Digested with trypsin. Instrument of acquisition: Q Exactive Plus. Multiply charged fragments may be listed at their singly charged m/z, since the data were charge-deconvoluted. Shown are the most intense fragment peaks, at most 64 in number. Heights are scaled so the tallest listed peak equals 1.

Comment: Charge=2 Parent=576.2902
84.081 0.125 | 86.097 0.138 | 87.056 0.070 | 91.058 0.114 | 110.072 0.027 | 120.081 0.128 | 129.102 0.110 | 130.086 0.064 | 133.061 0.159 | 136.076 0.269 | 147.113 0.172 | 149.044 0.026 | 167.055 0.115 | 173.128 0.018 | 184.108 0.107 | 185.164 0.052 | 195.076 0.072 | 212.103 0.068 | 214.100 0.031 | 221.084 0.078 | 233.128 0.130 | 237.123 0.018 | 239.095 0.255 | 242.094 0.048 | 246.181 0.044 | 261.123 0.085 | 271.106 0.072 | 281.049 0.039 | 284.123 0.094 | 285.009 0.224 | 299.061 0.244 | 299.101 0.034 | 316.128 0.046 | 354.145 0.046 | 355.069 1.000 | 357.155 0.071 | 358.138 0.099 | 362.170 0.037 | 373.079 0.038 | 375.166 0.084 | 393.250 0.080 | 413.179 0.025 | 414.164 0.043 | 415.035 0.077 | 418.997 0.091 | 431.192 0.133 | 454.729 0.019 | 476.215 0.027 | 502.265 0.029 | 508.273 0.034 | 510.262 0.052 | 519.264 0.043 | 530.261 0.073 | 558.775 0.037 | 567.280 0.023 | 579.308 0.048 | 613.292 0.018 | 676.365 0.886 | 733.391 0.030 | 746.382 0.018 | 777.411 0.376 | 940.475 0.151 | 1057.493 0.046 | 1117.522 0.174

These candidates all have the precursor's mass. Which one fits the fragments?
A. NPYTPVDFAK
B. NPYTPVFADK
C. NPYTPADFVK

C fits best.

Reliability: 99%
Annotation: K-NH3 immonium (84.081) | a1 (87.056) | F immonium (120.081) | y1-H2O (129.102) | y1-NH3 (130.086) | Y immonium (136.076) | y1 (147.113) | a2 (184.108) | b2-NH3 (195.076) | b2 (212.103) | int(PY-CO) (233.128) | y2 (246.181) | int(PY) (261.123) | int(PAD) (284.123) | b3-H2O (357.155) | b3-NH3 (358.138) | int(PYT) (362.170) | b3 (375.166) | y3 (393.250) | int(PADF) (431.192) | b4 (476.215) | y4 (508.273) | y9-H2O++ (510.262) | y9++ (519.264) | int(PYTPA) (530.261) | prec-H2O++ (567.280) | y5 (579.308) | y6 (676.365) | y7 (777.411) | y8 (940.475)